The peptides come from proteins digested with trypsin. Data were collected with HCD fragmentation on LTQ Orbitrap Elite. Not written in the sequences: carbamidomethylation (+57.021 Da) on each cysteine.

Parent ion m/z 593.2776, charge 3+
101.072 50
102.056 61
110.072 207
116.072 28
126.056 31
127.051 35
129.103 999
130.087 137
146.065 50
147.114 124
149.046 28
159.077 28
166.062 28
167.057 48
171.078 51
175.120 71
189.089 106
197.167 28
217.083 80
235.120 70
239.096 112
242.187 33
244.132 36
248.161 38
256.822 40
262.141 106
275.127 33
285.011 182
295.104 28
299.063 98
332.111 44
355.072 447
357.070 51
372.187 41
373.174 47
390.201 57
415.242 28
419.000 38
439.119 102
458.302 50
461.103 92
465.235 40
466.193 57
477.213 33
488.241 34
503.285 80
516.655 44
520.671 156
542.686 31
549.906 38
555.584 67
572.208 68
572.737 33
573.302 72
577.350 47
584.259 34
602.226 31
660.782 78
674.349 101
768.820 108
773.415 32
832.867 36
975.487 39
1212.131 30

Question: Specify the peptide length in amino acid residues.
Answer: 15 residues.

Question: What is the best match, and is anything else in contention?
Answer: IKSEDDDNDDKLQDK (prob. 99%)

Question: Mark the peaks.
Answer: imm Q at 101.072, imm E at 102.056, y(1)-H2O at 129.103, y(1)-NH3 at 130.087, y(1) at 147.114, b(2) at 242.187, y(2)-H2O at 244.132, y(2) at 262.141, y(3)-H2O at 372.187, y(3)-NH3 at 373.174, y(3) at 390.201, y(8)(2+) at 488.241, y(4) at 503.285, y(14)(3+) at 555.584, y(11)(2+) at 660.782, y(13)(2+) at 768.820, y(14)(2+) at 832.867, y(8) at 975.487